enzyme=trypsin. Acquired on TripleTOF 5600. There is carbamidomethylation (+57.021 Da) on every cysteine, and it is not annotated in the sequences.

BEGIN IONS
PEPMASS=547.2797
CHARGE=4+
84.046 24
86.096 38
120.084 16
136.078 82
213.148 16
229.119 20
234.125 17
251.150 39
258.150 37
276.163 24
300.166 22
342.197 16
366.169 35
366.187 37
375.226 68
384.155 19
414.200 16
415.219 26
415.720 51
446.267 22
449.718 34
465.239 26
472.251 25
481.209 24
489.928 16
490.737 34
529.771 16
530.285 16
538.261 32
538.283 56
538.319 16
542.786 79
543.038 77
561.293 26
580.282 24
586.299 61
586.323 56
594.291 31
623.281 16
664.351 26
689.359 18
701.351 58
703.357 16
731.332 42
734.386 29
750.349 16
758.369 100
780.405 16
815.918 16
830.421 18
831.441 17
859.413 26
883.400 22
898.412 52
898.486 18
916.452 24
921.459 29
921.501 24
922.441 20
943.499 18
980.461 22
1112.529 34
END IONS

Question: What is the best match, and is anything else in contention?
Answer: LHDVEHVLIDVGTGYYVEK
Est. probability: 99%

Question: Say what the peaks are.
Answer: 86.096 = immonium L/I | 136.078 = immonium Y | 229.119 = internal VE | 251.150 = b2 | 258.150 = y2-H2O | 375.226 = y3 | 384.155 = internal GYY | 449.718 = y8-H2O^2+ | 465.239 = b4 | 472.251 = b8^2+ | 538.283 = y4 | 542.786 = prec-H2O^4+ | 543.038 = prec-NH3^4+ | 586.299 = b10^2+ | 594.291 = b5 | 664.351 = b12^2+ | 701.351 = y5 | 734.386 = b14-H2O^2+ | 758.369 = y6 | 815.918 = b15-H2O^2+ | 830.421 = b7 | 859.413 = y7 | 916.452 = y8 | 943.499 = b8 | 1112.529 = y10-H2O

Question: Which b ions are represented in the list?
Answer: b2, b4, b5, b7, b8, b10 and b12.

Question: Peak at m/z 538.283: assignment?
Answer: Ion: y4. m/z: 538.283. Corresponds to the last 4 residues (YVEK), charge 1+.

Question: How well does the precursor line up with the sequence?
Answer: Calculated m/z: 547.2837; error: -7.2 ppm.

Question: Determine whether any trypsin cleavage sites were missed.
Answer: No, none.